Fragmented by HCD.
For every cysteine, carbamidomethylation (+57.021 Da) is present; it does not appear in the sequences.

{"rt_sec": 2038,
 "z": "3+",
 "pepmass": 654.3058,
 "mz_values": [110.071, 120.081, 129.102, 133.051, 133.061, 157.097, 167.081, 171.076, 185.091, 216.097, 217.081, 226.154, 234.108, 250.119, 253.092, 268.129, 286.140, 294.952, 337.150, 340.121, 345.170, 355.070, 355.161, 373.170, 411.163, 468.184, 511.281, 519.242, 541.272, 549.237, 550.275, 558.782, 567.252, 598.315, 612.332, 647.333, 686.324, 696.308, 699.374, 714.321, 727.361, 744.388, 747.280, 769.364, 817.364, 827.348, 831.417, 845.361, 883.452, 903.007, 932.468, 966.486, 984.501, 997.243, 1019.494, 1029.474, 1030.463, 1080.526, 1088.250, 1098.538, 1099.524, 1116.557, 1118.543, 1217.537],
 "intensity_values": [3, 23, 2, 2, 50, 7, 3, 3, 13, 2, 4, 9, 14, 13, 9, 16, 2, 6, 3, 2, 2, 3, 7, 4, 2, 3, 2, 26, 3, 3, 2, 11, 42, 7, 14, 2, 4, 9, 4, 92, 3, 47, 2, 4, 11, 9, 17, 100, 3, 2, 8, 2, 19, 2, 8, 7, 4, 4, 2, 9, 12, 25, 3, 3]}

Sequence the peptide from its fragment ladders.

The precursor sits at m/z 654.3058 with charge 3+, so the neutral mass is 1959.896 Da.

With water plus a proton (19.018) as the starting point, the y ladder from the C-terminus reads:
y1 133.061: +114.043 = N
y2 234.108: +101.047 = T
y(n) 519.242: +285.134 = perhaps E + R, or V + W (order unknown)
y(n) 647.333: +128.091 = K
y(n) 744.388: +97.055 = P
y(n) 831.417: +87.029 = S
y(n) 932.468: +101.051 = T
y(n) 1019.494: +87.026 = S
y(n) 1116.557: +97.063 = P
MH+ minus the last y ion: 844.35 = unidentified residues

b series, reading in from the N-terminus, initial value a proton (1.007):
b2 253.092: +252.085 = perhaps D + H (order unknown)
b3 340.121: +87.029 = S
b4 411.163: +71.042 = A
b5 468.184: +57.021 = G
b6 567.252: +99.068 = V
b7 714.321: +147.069 = F
b8 845.361: +131.040 = M
b(n) 1217.537: +372.176 = perhaps W + W

Sequence with mass gaps: <252.085>SAGVFMPSTSPK<285.134>TN.

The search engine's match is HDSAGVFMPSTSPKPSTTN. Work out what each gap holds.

252.085 = HD (calculated 252.086)
285.134 = PST (calculated 285.132)
Its calculated mass is 1959.900 Da, and the precursor gives 1959.896.

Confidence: 99%
What each peak is: [(133.061, "y1"), (234.108, "y2"), (519.242, "y5"), (647.333, "y6"), (744.388, "y7"), (831.417, "y8"), (932.468, "y9"), (1019.494, "y10"), (1116.557, "y11"), (558.782, "y11²⁺"), (253.092, "b2"), (340.121, "b3"), (411.163, "b4"), (468.184, "b5"), (567.252, "b6"), (714.321, "b7"), (845.361, "b8"), (1217.537, "b12"), (216.097, "y2-H2O"), (217.081, "y2-NH3"), (727.361, "y7-NH3"), (1098.538, "y11-H2O"), (1099.524, "y11-NH3"), (550.275, "y11-NH3²⁺"), (549.237, "b6-H2O"), (696.308, "b7-H2O"), (827.348, "b8-H2O"), (686.324, "a7"), (817.364, "a8"), (129.102, "int(GV-CO)"), (157.097, "int(GV)"), (167.081, "int(PS-H2O)"), (185.091, "int(PS)"), (226.154, "int(PK)"), (268.129, "int(PST-H2O)"), (286.140, "int(PST)"), (373.170, "int(PSTS)"), (612.332, "int(PKPSTT)"), (110.071, "immonium H"), (120.081, "immonium F")]